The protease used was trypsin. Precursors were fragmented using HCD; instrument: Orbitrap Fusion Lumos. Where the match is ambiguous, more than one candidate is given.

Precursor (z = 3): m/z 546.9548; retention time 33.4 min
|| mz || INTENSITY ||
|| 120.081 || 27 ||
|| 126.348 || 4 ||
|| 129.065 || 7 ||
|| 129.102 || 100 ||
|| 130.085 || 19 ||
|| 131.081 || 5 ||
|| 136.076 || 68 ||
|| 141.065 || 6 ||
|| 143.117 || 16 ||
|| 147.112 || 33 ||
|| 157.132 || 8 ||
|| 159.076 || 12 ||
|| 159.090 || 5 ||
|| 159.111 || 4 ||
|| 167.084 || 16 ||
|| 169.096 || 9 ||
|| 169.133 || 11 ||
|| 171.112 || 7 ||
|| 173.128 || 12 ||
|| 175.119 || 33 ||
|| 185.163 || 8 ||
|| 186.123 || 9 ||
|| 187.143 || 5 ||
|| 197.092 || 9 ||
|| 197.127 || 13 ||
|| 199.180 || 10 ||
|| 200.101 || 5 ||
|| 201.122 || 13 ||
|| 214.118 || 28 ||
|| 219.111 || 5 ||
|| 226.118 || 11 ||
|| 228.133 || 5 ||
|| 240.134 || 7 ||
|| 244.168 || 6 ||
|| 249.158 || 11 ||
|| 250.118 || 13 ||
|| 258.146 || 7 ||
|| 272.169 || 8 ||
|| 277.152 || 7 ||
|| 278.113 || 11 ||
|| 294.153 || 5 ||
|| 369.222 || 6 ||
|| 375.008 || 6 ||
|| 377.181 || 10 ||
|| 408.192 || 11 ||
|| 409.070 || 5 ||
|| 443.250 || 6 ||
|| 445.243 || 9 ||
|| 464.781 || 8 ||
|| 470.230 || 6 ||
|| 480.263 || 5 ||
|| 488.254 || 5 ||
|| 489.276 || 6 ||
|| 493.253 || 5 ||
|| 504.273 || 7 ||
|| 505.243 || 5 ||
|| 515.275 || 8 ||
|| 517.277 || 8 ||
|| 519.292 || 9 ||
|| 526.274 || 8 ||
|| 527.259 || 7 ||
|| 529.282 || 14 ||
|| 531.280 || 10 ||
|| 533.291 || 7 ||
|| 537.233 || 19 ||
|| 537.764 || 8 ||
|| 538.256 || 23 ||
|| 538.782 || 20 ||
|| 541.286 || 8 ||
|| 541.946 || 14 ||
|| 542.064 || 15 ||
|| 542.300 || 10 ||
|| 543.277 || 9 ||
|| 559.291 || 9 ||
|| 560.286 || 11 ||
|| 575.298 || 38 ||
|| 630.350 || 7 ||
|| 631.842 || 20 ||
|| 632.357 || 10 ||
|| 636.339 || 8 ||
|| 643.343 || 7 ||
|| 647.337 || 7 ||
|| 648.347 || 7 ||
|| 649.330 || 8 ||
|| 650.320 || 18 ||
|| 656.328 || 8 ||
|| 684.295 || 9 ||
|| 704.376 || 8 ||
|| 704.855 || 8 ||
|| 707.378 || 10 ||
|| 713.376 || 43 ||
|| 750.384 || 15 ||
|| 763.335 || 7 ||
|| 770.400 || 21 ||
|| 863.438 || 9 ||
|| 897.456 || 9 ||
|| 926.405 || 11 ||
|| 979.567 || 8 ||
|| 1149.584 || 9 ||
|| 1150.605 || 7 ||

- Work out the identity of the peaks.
  m/z 147.112: y1
m/z 408.192: y3
m/z 537.233: y4
m/z 650.320: y5
m/z 863.438: y7
m/z 1149.584: y10
m/z 575.298: y10++
m/z 631.842: y11++
m/z 713.376: y12++
m/z 770.400: y13++
m/z 214.118: b2
m/z 377.181: b3
m/z 648.347: b6
m/z 129.102: y1-H2O
m/z 130.085: y1-NH3
m/z 704.376: y12-H2O++
m/z 704.855: y12-NH3++
m/z 197.092: b2-NH3
m/z 529.282: b5-H2O
m/z 186.123: a2
m/z 541.286: prec-NH3+++
m/z 443.250: int. VIET
m/z 136.076: immonium Y

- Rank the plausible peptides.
  VNYIGTKNVIETC[Carbamidomethyl]K [near certain, 99%]